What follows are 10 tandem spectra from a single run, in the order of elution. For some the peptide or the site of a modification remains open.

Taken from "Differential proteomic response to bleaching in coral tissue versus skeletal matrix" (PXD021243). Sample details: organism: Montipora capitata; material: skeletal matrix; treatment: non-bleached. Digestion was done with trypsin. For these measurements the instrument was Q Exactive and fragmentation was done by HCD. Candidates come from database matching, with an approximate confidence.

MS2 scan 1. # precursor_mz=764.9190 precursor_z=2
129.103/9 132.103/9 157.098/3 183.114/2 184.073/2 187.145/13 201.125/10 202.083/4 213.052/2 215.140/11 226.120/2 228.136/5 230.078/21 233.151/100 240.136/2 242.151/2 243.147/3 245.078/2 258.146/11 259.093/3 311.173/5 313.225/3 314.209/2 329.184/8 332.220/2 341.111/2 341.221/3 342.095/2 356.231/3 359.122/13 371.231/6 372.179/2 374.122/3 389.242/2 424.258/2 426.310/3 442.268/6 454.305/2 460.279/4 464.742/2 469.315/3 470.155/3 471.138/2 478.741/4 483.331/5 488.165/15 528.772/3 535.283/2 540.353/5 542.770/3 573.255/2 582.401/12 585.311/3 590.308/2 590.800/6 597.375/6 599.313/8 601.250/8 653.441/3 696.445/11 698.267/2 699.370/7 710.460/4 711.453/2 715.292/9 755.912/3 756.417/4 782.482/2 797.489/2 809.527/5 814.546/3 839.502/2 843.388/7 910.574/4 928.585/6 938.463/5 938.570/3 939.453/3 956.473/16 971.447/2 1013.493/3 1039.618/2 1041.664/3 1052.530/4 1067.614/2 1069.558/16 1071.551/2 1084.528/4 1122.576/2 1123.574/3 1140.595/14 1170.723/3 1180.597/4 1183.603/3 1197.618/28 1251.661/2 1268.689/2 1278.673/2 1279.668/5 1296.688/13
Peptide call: NDEELNKLLGGITI, probability 0.99
Modified residues: none | Chemical formula: C66H113N17O24 | Precursor neutral mass: 1527.823 Da | Termini: one end was not made by the enzyme | Order not shown by the fragments: N1-D2
Ions assigned: 132.103 y1 | 202.083 a2 | 213.052 b2-NH3 | 215.140 y2-H2O | 228.136 LN internal | 230.078 b2 | 233.151 y2 | 243.147 NK internal | 245.078 DE internal | 259.093 EE internal | 329.184 GGIT internal | 341.111 b3-H2O | 341.221 LLGG internal | 342.095 b3-NH3 | 356.231 LNK internal | 359.122 b3 | 372.179 EEL internal | 374.122 DEE internal | 442.268 y5-H2O | 460.279 y5 | 469.315 LNKL internal | 470.155 b4-H2O | 471.138 b4-NH3 | 478.741 b8++ | 488.165 b4 | 535.283 b9++ | 573.255 a5 | 601.250 b5 | 698.267 b6-NH3 | 699.370 b13++ | 715.292 b6 | 755.912 parent-H2O++ | 756.417 parent-H2O++ iso1 | 814.546 y8 | 843.388 b7 | 910.574 y9-H2O | 928.585 y9 | 938.463 b8-H2O | 939.453 b8-NH3 | 956.473 b8 | 1041.664 y10 | 1052.530 b9-NH3 | 1069.558 b9 | 1170.723 y11 | 1183.603 b11 | 1268.689 a12 | 1278.673 b12-H2O | 1279.668 b12-NH3 | 1296.688 b12

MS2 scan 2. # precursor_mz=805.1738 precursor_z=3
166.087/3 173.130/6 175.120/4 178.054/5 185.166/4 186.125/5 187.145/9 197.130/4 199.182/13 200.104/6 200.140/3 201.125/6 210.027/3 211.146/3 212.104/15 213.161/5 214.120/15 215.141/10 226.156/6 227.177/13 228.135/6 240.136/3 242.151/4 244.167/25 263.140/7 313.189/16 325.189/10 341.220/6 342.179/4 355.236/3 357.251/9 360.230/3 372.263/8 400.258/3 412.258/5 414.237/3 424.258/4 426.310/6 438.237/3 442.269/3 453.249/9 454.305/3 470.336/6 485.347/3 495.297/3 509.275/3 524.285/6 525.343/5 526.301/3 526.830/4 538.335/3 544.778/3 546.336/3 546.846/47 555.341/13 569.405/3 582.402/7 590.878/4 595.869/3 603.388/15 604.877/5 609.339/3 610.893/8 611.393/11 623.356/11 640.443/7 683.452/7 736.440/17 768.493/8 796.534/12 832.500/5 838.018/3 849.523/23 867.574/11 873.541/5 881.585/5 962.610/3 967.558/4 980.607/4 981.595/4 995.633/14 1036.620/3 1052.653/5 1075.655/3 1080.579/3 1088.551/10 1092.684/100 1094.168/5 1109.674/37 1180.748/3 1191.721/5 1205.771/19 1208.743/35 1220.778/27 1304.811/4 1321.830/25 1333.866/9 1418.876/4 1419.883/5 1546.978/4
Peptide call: KLLGGITIAQGGVLPNIQAVLLPK, probability 0.99
Modified residues: none | Chemical formula: C112H197N29O29 | Precursor neutral mass: 2412.500 Da | Termini: one end was not made by the enzyme | Order not shown by the fragments: K1-I6, I17-Q18, P23-K24
Ions assigned: 185.166 VL-CO internal | 187.145 IT-CO internal | 197.130 IT-H2O internal | 199.182 LL-CO internal | 200.104 AQ internal | 200.140 NI-CO internal | 211.146 LP internal | 212.104 PN internal | 213.161 VL internal | 214.120 GGV internal | 215.141 IT internal | 226.156 b5-H2O++ | 227.177 LL internal | 228.135 NI internal | 242.151 IQ internal | 244.167 y2 | 313.189 IAQ internal | 325.189 LPN internal | 341.220 LLGG internal | 342.179 QGGV internal | 357.251 y3 | 412.258 IQAV internal | 414.237 TIAQ internal | 424.258 VLPN internal | 453.249 PNIQ internal | 470.336 y4 | 524.285 PNIQA internal | 526.830 b11++ | 538.335 y10-NH3++ | 546.336 b12-H2O++ | 546.846 y10++ | 555.341 b12++ | 569.405 y5 | 582.402 b6 | 595.869 b13-H2O++ | 603.388 y11++ | 604.877 b13++ | 623.356 PNIQAV internal | 640.443 y6 | 683.452 b7 | 796.534 b8 | 867.574 b9 | 881.585 y8 | 995.633 b10 | 1052.653 b11 | 1075.655 y10-NH3 | 1092.684 y10 | 1109.674 b12 | 1180.748 a13 | 1191.721 b13-NH3 | 1205.771 y11 | 1208.743 b13 | 1304.811 b14-NH3 | 1321.830 b14 | 1418.876 b15 | 1419.883 b15 iso1

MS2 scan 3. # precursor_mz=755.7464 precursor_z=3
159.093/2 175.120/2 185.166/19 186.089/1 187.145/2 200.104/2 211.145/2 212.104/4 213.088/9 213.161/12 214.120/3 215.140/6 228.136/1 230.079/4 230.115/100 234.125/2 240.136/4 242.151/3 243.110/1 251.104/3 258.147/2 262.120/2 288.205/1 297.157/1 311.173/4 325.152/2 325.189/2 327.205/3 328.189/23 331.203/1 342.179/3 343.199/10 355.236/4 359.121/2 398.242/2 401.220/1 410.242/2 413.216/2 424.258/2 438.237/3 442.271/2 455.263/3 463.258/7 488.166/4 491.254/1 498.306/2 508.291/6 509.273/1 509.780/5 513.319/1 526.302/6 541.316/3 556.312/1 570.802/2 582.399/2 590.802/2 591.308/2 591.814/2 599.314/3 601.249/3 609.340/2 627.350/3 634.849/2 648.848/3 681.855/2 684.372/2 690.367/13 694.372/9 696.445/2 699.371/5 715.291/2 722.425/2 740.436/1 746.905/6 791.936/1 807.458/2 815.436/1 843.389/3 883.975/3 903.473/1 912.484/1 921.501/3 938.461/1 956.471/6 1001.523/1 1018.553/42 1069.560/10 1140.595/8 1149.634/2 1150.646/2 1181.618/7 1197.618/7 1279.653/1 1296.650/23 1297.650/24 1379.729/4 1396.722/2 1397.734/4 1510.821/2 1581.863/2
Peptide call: NDEELNKLLGGITIAQGGVLPN, probability 0.99
Modified residues: none | Chemical formula: C98H165N27O34 | Precursor neutral mass: 2264.217 Da | Termini: one end was not made by the enzyme | Order not shown by the fragments: N1-D2, G10-I12, P21-N22
Ions assigned: 185.166 VL-CO internal | 186.089 QG internal | 187.145 IT-CO internal | 200.104 AQ internal | 211.145 LP internal | 212.104 y2-H2O | 213.088 y2-NH3 | 213.161 VL internal | 214.120 GGV internal | 215.140 IT internal | 228.136 LN internal | 230.079 b2 | 230.115 y2 | 243.110 QGG internal | 325.189 y3-H2O | 327.205 GGVL internal | 342.179 QGGV internal | 343.199 y3 | 359.121 b3 | 424.258 y4-H2O | 442.271 y4 | 488.166 b4 | 556.312 y6 | 601.249 b5 | 648.848 b12++ | 684.372 y7 | 690.367 b13-H2O++ | 699.371 b13++ | 715.291 b6 | 746.905 b14-H2O++ | 843.389 b7 | 883.975 b17++ | 903.473 b18-H2O++ | 912.484 b18++ | 938.461 b8-H2O | 956.471 b8 | 1018.553 b20++ | 1069.560 b9 | 1279.653 b12-NH3 | 1379.729 b13-H2O | 1397.734 b13 | 1510.821 b14 | 1581.863 b15

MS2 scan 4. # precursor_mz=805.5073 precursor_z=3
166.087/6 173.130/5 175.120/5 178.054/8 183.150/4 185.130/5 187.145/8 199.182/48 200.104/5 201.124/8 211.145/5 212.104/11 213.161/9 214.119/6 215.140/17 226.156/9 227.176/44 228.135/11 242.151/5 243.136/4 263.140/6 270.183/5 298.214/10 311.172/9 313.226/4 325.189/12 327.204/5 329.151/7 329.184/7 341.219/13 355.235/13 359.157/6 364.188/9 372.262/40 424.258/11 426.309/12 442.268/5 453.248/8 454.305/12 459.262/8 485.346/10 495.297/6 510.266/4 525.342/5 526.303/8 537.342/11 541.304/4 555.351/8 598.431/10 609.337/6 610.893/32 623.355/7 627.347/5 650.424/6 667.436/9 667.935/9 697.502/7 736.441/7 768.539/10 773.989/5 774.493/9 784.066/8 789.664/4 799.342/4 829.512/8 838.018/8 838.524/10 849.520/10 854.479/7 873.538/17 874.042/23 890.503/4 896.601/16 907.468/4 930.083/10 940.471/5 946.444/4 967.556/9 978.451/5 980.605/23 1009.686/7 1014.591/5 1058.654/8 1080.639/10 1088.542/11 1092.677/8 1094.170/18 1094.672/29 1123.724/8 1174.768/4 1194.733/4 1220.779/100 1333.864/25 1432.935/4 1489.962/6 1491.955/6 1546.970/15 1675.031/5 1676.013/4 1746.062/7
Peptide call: LLGGITIAQGGVLPNIQAVLLPKK with an M+1 precursor, probability 0.99
Modified residues: none | Chemical formula: C112H197N29O29 | Precursor neutral mass: 2413.500 Da (M+1 peak) | Order not shown by the fragments: P22-K24
Ions assigned: 183.150 LP-CO internal | 185.130 IA internal | 187.145 IT-CO internal | 199.182 a2 | 200.104 AQ internal | 211.145 LP internal | 212.104 PN internal | 213.161 VL internal | 214.119 GGV internal | 215.140 IT internal | 226.156 PK internal | 227.176 b2 | 228.135 NI internal | 242.151 IQ internal | 270.183 GVL internal | 313.226 a4 | 325.189 LPN internal | 327.204 GGVL internal | 329.184 GGIT internal | 341.219 b4 | 355.235 y3-NH3 | 372.262 y3 | 424.258 VLPN internal | 426.309 a5 | 453.248 PNIQ internal | 454.305 b5 | 485.346 y4 | 537.342 b6-H2O | 555.351 b6 | 598.431 y5 | 610.893 y11++ | 623.355 PNIQAV internal | 650.424 b7-H2O | 667.436 y12++ | 667.935 y12++ iso1 | 697.502 y6 | 768.539 y7 | 773.989 y15++ | 774.493 y15++ iso1 | 829.512 y16-NH3++ | 838.018 y16++ | 838.524 y16++ iso1 | 849.520 b9-H2O | 873.538 y17++ | 874.042 y17++ iso1 | 896.601 y8 | 930.083 y18++ | 980.605 y19++ | 1009.686 y9 | 1080.639 b12 | 1094.170 y22++ | 1094.672 y22++ iso1 | 1123.724 y10 | 1220.779 y11 | 1333.864 y12 | 1432.935 y13 | 1489.962 y14 | 1546.970 y15 | 1675.031 y16 | 1746.062 y17

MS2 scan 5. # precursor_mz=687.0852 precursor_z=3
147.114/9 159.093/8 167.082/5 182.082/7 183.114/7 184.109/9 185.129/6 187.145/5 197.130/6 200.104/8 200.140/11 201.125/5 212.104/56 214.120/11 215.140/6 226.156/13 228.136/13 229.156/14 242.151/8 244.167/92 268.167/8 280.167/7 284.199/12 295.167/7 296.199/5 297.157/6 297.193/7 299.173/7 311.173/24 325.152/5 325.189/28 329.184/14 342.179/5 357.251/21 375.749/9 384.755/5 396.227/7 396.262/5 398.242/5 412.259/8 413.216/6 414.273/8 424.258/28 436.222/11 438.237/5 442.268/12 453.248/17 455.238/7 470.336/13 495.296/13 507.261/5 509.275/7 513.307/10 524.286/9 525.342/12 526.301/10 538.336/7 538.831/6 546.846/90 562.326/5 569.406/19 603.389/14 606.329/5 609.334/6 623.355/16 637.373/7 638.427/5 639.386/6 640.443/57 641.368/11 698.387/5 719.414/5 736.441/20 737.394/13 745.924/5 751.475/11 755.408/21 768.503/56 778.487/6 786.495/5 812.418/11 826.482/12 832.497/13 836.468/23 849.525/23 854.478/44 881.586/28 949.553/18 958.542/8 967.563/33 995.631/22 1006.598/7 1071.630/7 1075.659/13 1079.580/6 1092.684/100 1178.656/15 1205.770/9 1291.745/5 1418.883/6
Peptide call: GGITIAQGGVLPNIQAVLLPK, probability 0.99
Modified residues: none | Chemical formula: C94H163N25O26 | Precursor neutral mass: 2058.234 Da | Termini: one end was not made by the enzyme | Order not shown by the fragments: G1-I3
Ions assigned: 147.114 y1 | 184.109 PN-CO internal | 185.129 IA internal | 187.145 IT-CO internal | 197.130 IT-H2O internal | 200.104 AQ internal | 200.140 a3 | 212.104 PN internal | 214.120 GGV internal | 215.140 IT internal | 226.156 y2-H2O | 228.136 b3 | 242.151 IQ internal | 244.167 y2 | 284.199 AVL internal | 299.173 QAV internal | 311.173 b4-H2O | 325.189 LPN internal | 329.184 b4 | 342.179 QGGV internal | 357.251 y3 | 384.755 y7++ | 412.259 IQAV internal | 414.273 a5 | 424.258 b5-H2O | 442.268 b5 | 453.248 PNIQ internal | 470.336 y4 | 495.296 b6-H2O | 513.307 b6 | 524.286 PNIQA internal | 538.336 y10-NH3++ | 546.846 y10++ | 569.406 y5 | 603.389 y11++ | 623.355 b7-H2O | 640.443 y6 | 641.368 b7 | 698.387 b8 | 737.394 b9-H2O | 751.475 y7-NH3 | 755.408 b9 | 768.503 y7 | 826.482 a10 | 836.468 b10-H2O | 854.478 b10 | 881.586 y8 | 949.553 b11-H2O | 967.563 b11 | 995.631 y9 | 1075.659 y10-NH3 | 1092.684 y10 | 1178.656 b13 | 1205.770 y11 | 1291.745 b14 | 1418.883 y14

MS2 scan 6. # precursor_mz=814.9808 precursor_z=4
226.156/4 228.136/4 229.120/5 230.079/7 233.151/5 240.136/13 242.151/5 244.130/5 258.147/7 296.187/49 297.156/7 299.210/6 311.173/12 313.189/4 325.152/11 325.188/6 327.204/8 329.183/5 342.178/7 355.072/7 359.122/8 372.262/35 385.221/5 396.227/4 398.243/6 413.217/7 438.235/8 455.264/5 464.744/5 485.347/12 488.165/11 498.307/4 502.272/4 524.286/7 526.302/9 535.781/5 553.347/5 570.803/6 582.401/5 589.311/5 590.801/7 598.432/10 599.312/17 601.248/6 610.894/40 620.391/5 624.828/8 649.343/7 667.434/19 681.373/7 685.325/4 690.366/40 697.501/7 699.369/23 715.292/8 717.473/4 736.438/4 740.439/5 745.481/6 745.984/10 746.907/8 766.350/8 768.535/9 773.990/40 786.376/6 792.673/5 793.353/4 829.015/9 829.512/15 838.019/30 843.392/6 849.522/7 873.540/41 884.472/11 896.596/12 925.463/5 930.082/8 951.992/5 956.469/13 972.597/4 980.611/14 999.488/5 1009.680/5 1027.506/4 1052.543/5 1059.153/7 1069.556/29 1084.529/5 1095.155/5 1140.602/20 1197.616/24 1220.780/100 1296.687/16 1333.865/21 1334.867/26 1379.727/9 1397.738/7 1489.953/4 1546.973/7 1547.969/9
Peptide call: NDEELNKLLGGITIAQGGVLPNIQAVLLPKK with an M+1 precursor, probability 0.99
Modified residues: none | Chemical formula: C146H251N39O44 | Precursor neutral mass: 3255.894 Da (M+1 peak) | Order not shown by the fragments: N1-D2, G10-I12, G18-V19, P21-N22, P29-K31
Ions assigned: 226.156 PK internal | 228.136 LN internal | 230.079 b2 | 242.151 IQ internal | 313.189 IAQ internal | 325.188 LPN internal | 327.204 GGVL internal | 329.183 GGIT internal | 342.178 QGGV internal | 359.122 b3 | 372.262 y3 | 485.347 y4 | 488.165 b4 | 524.286 PNIQA internal | 598.432 y5 | 601.248 b5 | 610.894 y11++ | 620.391 y18+++ | 667.434 y12++ | 690.366 b13-H2O++ | 697.501 y6 | 699.369 b13++ | 715.292 b6 | 745.481 y14++ | 745.984 y14++ iso1 | 746.907 b14-H2O++ | 768.535 y7 | 773.990 y15++ | 829.512 y16-NH3++ | 838.019 y16++ | 843.392 b7 | 873.540 y17++ | 896.596 y8 | 930.082 y18++ | 956.469 b8 | 980.611 y19++ | 1009.680 y9 | 1069.556 b9 | 1220.780 y11 | 1296.687 b12 | 1333.865 y12 | 1334.867 y12 iso1 | 1379.727 b13-H2O | 1397.738 b13 | 1489.953 y14 | 1546.973 y15 | 1547.969 y15 iso1

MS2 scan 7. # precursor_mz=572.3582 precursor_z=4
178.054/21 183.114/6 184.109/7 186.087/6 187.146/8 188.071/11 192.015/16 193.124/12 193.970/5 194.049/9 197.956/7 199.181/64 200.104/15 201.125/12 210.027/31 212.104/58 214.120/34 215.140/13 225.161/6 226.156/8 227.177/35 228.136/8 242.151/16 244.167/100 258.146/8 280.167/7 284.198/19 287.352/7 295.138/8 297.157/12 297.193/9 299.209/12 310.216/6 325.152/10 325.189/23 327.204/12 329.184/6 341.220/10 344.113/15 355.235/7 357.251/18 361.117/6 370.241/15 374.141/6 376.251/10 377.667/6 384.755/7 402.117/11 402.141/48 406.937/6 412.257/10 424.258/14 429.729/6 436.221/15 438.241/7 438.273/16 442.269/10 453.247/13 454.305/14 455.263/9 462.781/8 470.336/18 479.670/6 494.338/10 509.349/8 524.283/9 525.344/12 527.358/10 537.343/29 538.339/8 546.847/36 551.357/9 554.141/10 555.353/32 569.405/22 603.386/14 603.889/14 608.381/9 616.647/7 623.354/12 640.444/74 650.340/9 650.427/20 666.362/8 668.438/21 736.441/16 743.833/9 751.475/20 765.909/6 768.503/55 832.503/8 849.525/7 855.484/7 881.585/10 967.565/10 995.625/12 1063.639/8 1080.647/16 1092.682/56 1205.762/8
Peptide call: LLGGITIAQGGVLPNIQAVLLPK with an M+1 precursor, probability 0.99
Modified residues: none | Chemical formula: C106H185N27O28 | Precursor neutral mass: 2285.404 Da (M+1 peak) | Order not shown by the fragments: A8-V12, P22-K23
Ions assigned: 184.109 PN-CO internal | 186.087 QG internal | 187.146 IT-CO internal | 199.181 a2 | 200.104 AQ internal | 212.104 PN internal | 214.120 GGV internal | 215.140 IT internal | 226.156 y2-H2O | 227.177 b2 | 228.136 NI internal | 242.151 IQ internal | 244.167 y2 | 284.198 b3 | 310.216 VLP internal | 325.189 LPN internal | 327.204 GGVL internal | 329.184 GGIT internal | 341.220 b4 | 357.251 y3 | 384.755 y7++ | 412.257 IQAV internal | 424.258 VLPN internal | 438.273 LPNI internal | 453.247 PNIQ internal | 454.305 b5 | 470.336 y4 | 524.283 PNIQA internal | 527.358 a6 | 537.343 b6-H2O | 546.847 y10++ | 555.353 b6 | 569.405 y5 | 603.386 y11++ | 603.889 y11++ iso1 | 623.354 PNIQAV internal | 640.444 y6 | 650.427 b7-H2O | 668.438 b7 | 751.475 y7-NH3 | 768.503 y7 | 849.525 b9-H2O | 881.585 y8 | 995.625 y9 | 1080.647 b12 | 1092.682 y10 | 1205.762 y11

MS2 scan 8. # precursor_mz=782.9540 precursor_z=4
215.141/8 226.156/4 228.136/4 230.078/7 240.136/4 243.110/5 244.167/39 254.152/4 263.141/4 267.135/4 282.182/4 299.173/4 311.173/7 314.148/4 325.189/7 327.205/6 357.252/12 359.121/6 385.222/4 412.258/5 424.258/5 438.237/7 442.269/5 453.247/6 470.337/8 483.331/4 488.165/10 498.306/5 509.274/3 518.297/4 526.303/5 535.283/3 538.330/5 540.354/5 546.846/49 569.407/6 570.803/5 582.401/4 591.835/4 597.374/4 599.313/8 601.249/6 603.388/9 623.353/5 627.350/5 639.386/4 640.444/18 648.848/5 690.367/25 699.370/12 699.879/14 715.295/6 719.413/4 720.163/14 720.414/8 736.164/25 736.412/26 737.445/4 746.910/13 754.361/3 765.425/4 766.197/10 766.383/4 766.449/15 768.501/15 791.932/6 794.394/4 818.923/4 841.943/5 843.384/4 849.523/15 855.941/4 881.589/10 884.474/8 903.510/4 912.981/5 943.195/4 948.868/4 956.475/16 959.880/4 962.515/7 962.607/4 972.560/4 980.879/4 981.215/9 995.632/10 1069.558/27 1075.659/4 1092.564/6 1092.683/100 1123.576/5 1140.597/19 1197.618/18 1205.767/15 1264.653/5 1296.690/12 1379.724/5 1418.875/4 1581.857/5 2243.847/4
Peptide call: NDEELNKLLGGITIAQGGVLPNIQAVLLPK with an M+1 precursor, probability 0.75; alternatively NDEELNKLLGGITIAQ[+0.9840]GGVLPNIQAVLLPK, probability 0.15
Deamidation and a 13C precursor both add about 1 Da.
Precursor neutral mass: 3127.787 Da (M+1 peak)
Ions assigned (best match): 215.141 IT internal | 226.156 y2-H2O | 228.136 LN internal | 230.078 b2 | 243.110 QGG internal | 244.167 y2 | 299.173 QAV internal | 314.148 AQGG internal | 325.189 LPN internal | 327.205 GGVL internal | 357.252 y3 | 359.121 b3 | 412.258 IQAV internal | 424.258 VLPN internal | 453.247 PNIQ internal | 470.337 y4 | 488.165 b4 | 535.283 b9++ | 538.330 y10-NH3++ | 546.846 y10++ | 569.407 y5 | 601.249 b5 | 603.388 y11++ | 623.353 PNIQAV internal | 640.444 y6 | 648.848 b12++ | 690.367 b13-H2O++ | 699.370 b13++ | 715.295 b6 | 746.910 b14-H2O++ | 768.501 y7 | 843.384 b7 | 881.589 y8 | 956.475 b8 | 995.632 y9 | 1069.558 b9 | 1075.659 y10-NH3 | 1092.683 y10 | 1205.767 y11 | 1296.690 b12 | 1379.724 b13-H2O | 1418.875 y14 | 1581.857 b15

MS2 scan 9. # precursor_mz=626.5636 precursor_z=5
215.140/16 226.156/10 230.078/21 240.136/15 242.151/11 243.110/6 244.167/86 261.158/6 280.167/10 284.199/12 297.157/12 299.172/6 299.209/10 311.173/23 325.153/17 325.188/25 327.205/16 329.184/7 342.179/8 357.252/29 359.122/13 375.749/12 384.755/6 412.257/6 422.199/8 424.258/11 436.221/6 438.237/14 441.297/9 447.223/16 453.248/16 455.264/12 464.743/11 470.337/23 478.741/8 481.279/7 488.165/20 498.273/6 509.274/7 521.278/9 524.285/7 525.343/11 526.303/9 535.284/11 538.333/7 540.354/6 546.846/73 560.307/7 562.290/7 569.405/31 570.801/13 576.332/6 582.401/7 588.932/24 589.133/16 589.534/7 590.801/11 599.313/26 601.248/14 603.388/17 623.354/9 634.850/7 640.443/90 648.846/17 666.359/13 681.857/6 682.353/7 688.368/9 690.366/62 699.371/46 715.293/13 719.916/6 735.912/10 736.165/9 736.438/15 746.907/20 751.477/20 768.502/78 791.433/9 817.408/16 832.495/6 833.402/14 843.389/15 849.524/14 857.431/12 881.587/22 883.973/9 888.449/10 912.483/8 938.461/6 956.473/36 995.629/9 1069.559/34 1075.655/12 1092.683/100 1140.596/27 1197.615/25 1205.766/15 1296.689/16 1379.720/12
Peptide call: NDEELNKLLGGITIAQGGVLPNIQAVLLPK with an M+1 precursor, probability 0.99
Modified residues: none | Chemical formula: C140H239N37O43 | Precursor neutral mass: 3127.782 Da (M+1 peak) | Order not shown by the fragments: N1-D2, G10-I12, I14-A15, Q16-G17, P29-K30
Ions assigned: 215.140 IT internal | 226.156 y2-H2O | 230.078 b2 | 242.151 IQ internal | 243.110 QGG internal | 244.167 y2 | 284.199 LLG internal | 299.172 QAV internal | 325.188 LPN internal | 327.205 GGVL internal | 329.184 GGIT internal | 342.179 QGGV internal | 357.252 y3 | 359.122 b3 | 384.755 y7++ | 412.257 IQAV internal | 422.199 b7++ | 424.258 VLPN internal | 441.297 y8++ | 453.248 PNIQ internal | 470.337 y4 | 478.741 b8++ | 488.165 b4 | 524.285 PNIQA internal | 535.284 b9++ | 538.333 y10-NH3++ | 546.846 y10++ | 569.405 y5 | 601.248 b5 | 603.388 y11++ | 623.354 PNIQAV internal | 640.443 y6 | 648.846 b12++ | 690.366 b13-H2O++ | 699.371 b13++ | 715.293 b6 | 746.907 b14-H2O++ | 751.477 y7-NH3 | 768.502 y7 | 791.433 b15++ | 843.389 b7 | 881.587 y8 | 883.973 b17++ | 912.483 b18++ | 938.461 b8-H2O | 956.473 b8 | 995.629 y9 | 1069.559 b9 | 1075.655 y10-NH3 | 1092.683 y10 | 1205.766 y11 | 1296.689 b12 | 1379.720 b13-H2O

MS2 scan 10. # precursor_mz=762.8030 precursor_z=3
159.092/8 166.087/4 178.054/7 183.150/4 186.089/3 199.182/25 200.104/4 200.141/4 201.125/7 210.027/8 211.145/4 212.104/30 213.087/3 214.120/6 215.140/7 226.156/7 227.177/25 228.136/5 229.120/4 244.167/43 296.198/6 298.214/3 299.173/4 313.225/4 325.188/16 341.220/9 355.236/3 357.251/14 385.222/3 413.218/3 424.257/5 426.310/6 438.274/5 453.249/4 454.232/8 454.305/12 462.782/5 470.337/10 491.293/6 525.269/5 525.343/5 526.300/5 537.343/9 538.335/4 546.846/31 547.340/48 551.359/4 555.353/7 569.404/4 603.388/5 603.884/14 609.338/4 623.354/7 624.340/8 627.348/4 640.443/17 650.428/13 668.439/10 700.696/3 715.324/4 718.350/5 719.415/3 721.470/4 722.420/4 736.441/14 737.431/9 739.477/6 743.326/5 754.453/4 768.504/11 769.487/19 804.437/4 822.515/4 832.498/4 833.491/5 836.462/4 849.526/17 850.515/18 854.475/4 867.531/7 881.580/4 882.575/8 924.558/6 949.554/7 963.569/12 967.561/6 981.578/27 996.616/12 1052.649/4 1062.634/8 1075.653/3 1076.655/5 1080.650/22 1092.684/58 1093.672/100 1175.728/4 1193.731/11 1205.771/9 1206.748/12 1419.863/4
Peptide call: LLGGITIAQGGVLPNIQ[+0.9840]AVLLPK, probability 0.90; alternatively LLGGITIAQGGVLPN[+0.9840]IQAVLLPK, probability 0.05
The site of the modification is ambiguous.
Modified residues: deamidation on Q17 | Chemical formula: C106H184N26O29 | Precursor neutral mass: 2285.387 Da | Order not shown by the fragments: P22-K23
Ions assigned (best match): 183.150 LP-CO internal | 186.089 QG internal | 199.182 a2 | 200.104 AQ internal | 200.141 NI-CO internal | 211.145 LP internal | 212.104 PN internal | 214.120 GGV internal | 215.140 IT internal | 226.156 y2-H2O | 227.177 b2 | 228.136 NI internal | 244.167 y2 | 313.225 a4 | 325.188 LPN internal | 341.220 b4 | 357.251 y3 | 424.257 VLPN internal | 426.310 a5 | 438.274 LPNI internal | 454.232 PNIQ[+0.9840] internal | 454.305 b5 | 470.337 y4 | 525.269 PNIQ[+0.9840]A internal | 537.343 b6-H2O | 547.340 y10++ | 555.353 b6 | 569.404 y5 | 603.884 y11++ | 624.340 PNIQ[+0.9840]AV internal | 640.443 y6 | 650.428 b7-H2O | 668.439 b7 | 721.470 b8-H2O | 739.477 b8 | 769.487 y7 | 849.526 b9-H2O | 850.515 b9-NH3 | 867.531 b9 | 882.575 y8 | 924.558 b10 | 963.569 b11-H2O | 981.578 b11 | 996.616 y9 | 1052.649 a12 | 1062.634 b12-H2O | 1080.650 b12 | 1093.672 y10 | 1175.728 b13-H2O | 1193.731 b13 | 1206.748 y11 | 1419.863 y14